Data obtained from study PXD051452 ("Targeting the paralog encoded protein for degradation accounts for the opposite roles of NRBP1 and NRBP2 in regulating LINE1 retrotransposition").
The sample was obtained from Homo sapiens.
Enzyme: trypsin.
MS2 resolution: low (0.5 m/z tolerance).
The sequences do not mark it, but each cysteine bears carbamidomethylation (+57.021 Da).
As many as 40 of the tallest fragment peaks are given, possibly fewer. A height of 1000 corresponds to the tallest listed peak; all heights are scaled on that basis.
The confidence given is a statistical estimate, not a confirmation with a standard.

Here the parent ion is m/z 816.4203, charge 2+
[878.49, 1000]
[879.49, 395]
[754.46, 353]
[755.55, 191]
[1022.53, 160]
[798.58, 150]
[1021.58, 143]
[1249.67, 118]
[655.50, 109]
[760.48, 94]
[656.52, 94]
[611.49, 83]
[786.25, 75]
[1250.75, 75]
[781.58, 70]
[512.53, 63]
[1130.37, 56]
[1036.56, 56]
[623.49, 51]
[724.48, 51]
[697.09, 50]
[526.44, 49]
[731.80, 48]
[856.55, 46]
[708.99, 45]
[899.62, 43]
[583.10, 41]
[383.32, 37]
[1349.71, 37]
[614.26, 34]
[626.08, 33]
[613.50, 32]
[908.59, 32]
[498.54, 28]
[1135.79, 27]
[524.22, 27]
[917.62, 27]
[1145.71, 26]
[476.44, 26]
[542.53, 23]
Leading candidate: AVLVDLE[+14.0157]PGTM[+15.9949]DSVR, very likely, 90%
Chemical formula: C69H118N18O25S; Theoretical neutral mass: 1630.8236 Da; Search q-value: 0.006
Fragment assignments: b4 383.32, y4 476.44, b5 498.54, b6 611.49, y5 623.49, y6 724.48, b7 754.46, b7+i 755.55, y8 878.49, y8+i 879.49, b9 908.59, y9 1021.58, y11 1249.67, y11+i 1250.75